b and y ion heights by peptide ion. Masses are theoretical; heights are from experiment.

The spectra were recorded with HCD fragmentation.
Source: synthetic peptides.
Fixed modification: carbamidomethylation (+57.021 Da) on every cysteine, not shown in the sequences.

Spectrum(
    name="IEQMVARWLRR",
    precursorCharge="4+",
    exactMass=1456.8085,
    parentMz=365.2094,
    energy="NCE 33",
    mz=[175.119, 243.134, 286.512, 315.695, 319.535, 363.215, 405.901, 429.264, 444.304, 448.915, 478.799, 544.319, 608.348, 630.383],
    i=[100, 7, 2, 9, 4, 13, 8, 21, 2, 8, 29, 47, 12, 4],
    ann=["y1", "b2", "y6³⁺", "y4²⁺", "y7³⁺", "y8³⁺", "y9³⁺", "y6²⁺", "y3", "y10³⁺", "y7²⁺", "y8²⁺", "y9²⁺", "y4"]
)

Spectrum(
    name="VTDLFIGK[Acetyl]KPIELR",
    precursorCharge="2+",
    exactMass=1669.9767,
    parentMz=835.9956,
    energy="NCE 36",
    mz=[175.119, 201.123, 288.203, 316.150, 417.246, 429.234, 491.806, 548.348, 576.303, 621.882, 627.382, 678.424, 735.938, 755.477, 786.461, 925.583, 982.604, 1095.688, 1242.757, 1355.841, 1470.868],
    i=[13, 15, 27, 47, 4, 14, 6, 6, 7, 6, 49, 4, 2, 24, 3, 12, 100, 54, 34, 4, 6],
    ann=["y1", "b2", "y2", "b3", "y3", "b4", "y8²⁺", "y9²⁺", "b5", "y10²⁺", "y5", "y11²⁺", "y12²⁺", "y6", "y13²⁺", "y7", "y8", "y9", "y10", "y11", "y12"]
)

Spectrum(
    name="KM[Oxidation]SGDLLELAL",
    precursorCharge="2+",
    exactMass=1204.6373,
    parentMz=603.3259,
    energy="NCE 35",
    mz=[132.102, 203.139, 276.138, 316.223, 324.655, 381.197, 445.718, 502.260, 535.218, 648.302, 761.386, 890.429, 1003.513, 1074.550],
    i=[22, 31, 1, 3, 2, 11, 15, 2, 6, 39, 35, 100, 14, 4],
    ann=["y1", "y2", "b2", "y3", "b6²⁺", "b7²⁺", "b8²⁺", "b9²⁺", "b5", "b6", "b7", "b8", "b9", "b10"]
)

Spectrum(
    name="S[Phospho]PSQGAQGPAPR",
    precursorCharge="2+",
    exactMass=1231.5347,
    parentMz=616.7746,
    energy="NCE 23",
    mz=[175.119, 265.058, 272.172, 343.209, 352.090, 440.262, 441.233, 480.149, 484.749, 497.283, 533.275, 537.170, 625.342, 696.379, 736.266, 753.400, 793.288, 881.459, 961.378, 968.491],
    i=[3, 15, 35, 3, 11, 18, 15, 29, 68, 58, 10, 5, 35, 14, 17, 100, 5, 42, 17, 8],
    ann=["y1", "b2", "y2", "y3", "b3", "y4", "y9²⁺", "b4", "y10²⁺", "y5", "y11²⁺", "b5", "y6", "y7", "b7", "y8", "b8", "y9", "b10", "y10"]
)

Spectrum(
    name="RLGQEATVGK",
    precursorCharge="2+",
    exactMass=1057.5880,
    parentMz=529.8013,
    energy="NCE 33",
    mz=[147.113, 204.134, 270.192, 292.661, 303.203, 327.214, 328.180, 378.704, 404.250, 455.272, 475.287, 584.315, 604.330, 655.352, 756.400, 789.410, 855.468, 902.494, 912.490],
    i=[28, 100, 2, 5, 25, 1, 6, 15, 8, 7, 6, 26, 1, 26, 61, 2, 42, 2, 29],
    ann=["y1", "y2", "b2", "b5²⁺", "y3", "b3", "b6²⁺", "b7²⁺", "y4", "b4", "y5", "b5", "y6", "b6", "b7", "y8", "b8", "y9", "b9"]
)

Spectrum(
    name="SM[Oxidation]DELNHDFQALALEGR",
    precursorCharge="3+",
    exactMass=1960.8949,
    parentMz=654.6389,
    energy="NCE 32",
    mz=[175.119, 232.140, 235.075, 237.637, 329.698, 350.102, 361.183, 474.267, 479.144, 479.682, 545.304, 553.216, 592.228, 617.246, 628.823, 652.764, 658.388, 685.844, 706.271, 729.425, 742.386, 806.908, 857.484, 864.421, 958.357, 1004.552, 1105.426, 1119.579, 1233.484, 1256.638, 1304.521],
    i=[6, 31, 22, 1, 1, 11, 21, 45, 5, 7, 100, 6, 2, 11, 11, 8, 51, 7, 1, 52, 4, 3, 13, 21, 5, 10, 8, 10, 3, 3, 4],
    ann=["y1", "y2", "b2", "y4²⁺", "y6²⁺", "b3", "y3", "y4", "b4", "b8²⁺", "y5", "b9²⁺", "b5", "b10²⁺", "y11²⁺", "b11²⁺", "y6", "y12²⁺", "b6", "y7", "y13²⁺", "y14²⁺", "y8", "y15²⁺", "b8", "y9", "b9", "y10", "b10", "y11", "b11"]
)

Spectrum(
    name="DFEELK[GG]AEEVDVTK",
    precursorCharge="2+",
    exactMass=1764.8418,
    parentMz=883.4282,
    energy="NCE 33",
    mz=[147.113, 248.160, 263.103, 347.229, 392.145, 462.256, 521.188, 561.324, 566.796, 623.338, 634.272, 690.367, 752.380, 819.409, 876.410, 890.447, 947.447, 1132.584, 1245.668, 1374.711, 1419.627, 1503.754],
    i=[15, 41, 50, 18, 47, 31, 39, 20, 7, 9, 13, 24, 1, 40, 6, 100, 3, 60, 24, 13, 2, 5],
    ann=["y1", "y2", "b2", "y3", "b3", "y4", "b4", "y5", "y9²⁺", "y10²⁺", "b5", "y6", "y12²⁺", "y7", "b6", "y8", "b7", "y9", "y10", "y11", "b11", "y12"]
)

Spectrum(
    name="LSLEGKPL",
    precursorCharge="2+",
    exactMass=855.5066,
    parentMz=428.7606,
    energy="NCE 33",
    mz=[132.102, 201.123, 229.155, 314.207, 328.703, 357.250, 414.271, 443.250, 543.314, 656.398, 725.419, 743.430],
    i=[12, 66, 100, 1, 6, 7, 32, 1, 38, 17, 5, 25],
    ann=["y1", "b2", "y2", "b3", "y6²⁺", "y3", "y4", "b4", "y5", "y6", "b7", "y7"]
)

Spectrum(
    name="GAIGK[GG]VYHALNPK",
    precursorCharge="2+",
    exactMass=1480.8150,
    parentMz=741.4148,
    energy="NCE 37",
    mz=[129.066, 147.113, 242.150, 244.166, 299.171, 358.208, 542.330, 620.844, 640.378, 679.389, 842.452, 940.500, 941.520, 1011.537, 1124.621, 1183.658, 1238.664, 1240.680],
    i=[5, 44, 10, 100, 8, 31, 31, 19, 9, 28, 42, 16, 40, 14, 8, 9, 11, 27],
    ann=["b2", "y1", "b3", "y2", "b4", "y3", "y5", "y10²⁺", "b6", "y6", "y7", "b8", "y8", "b9", "b10", "y9", "b11", "y10"]
)

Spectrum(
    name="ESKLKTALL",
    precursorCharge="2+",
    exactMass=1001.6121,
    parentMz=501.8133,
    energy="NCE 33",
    mz=[132.102, 217.082, 245.186, 345.177, 393.776, 436.266, 437.292, 458.261, 545.366, 586.356, 658.450, 687.404, 758.441, 786.545, 871.525],
    i=[100, 10, 75, 7, 18, 21, 20, 21, 59, 6, 62, 5, 27, 24, 26],
    ann=["y1", "b2", "y2", "b3", "y7²⁺", "b8²⁺", "y8²⁺", "b4", "y5", "b5", "y6", "b6", "b7", "y7", "b8"]
)